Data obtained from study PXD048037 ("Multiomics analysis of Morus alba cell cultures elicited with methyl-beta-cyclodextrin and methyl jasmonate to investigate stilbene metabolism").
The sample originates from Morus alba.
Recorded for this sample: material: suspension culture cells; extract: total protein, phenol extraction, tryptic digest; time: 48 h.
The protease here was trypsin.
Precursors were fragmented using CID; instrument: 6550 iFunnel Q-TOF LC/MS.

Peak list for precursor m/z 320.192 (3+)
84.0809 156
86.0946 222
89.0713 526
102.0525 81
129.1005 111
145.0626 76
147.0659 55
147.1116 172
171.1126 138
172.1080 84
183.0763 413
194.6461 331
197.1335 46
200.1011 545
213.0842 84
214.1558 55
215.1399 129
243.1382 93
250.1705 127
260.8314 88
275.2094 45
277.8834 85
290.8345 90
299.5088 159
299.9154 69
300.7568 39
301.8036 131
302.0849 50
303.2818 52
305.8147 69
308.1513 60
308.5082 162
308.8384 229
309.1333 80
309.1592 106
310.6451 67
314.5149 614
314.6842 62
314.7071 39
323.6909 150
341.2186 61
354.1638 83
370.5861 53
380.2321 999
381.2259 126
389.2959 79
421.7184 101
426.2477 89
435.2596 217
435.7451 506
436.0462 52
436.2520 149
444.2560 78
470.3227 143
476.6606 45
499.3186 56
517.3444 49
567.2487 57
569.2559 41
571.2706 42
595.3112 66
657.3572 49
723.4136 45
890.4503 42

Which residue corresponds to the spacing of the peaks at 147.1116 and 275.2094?
The gap equals 128.0978 and corresponds to lysine (K), which has a residue mass of 128.0950.

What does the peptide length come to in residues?
8 amino acid residues.

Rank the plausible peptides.
AQLEELKK
Chance of being right: 99%

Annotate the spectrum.
147.1116 is y1, 275.2094 is y2, 194.6461 is y3++, 517.3444 is y4, 323.6909 is y5++, 380.2321 is y6++, 444.2560 is y7++, 200.1011 is b2, 571.2706 is b5, 129.1005 is y1-H2O, 499.3186 is y4-H2O, 250.1705 is y4-H2O++, 314.6842 is y5-H2O++, 435.2596 is y7-H2O++, 435.7451 is y7-NH3++, 183.0763 is b2-NH3, 172.1080 is a2, 314.5149 is precursor-NH3+++, 84.0809 is Imm-K-NH3, 86.0946 is Imm-L/I

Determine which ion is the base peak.
m/z 380.2321 is y6++: the last 6 residues (LEELKK), charge 2+.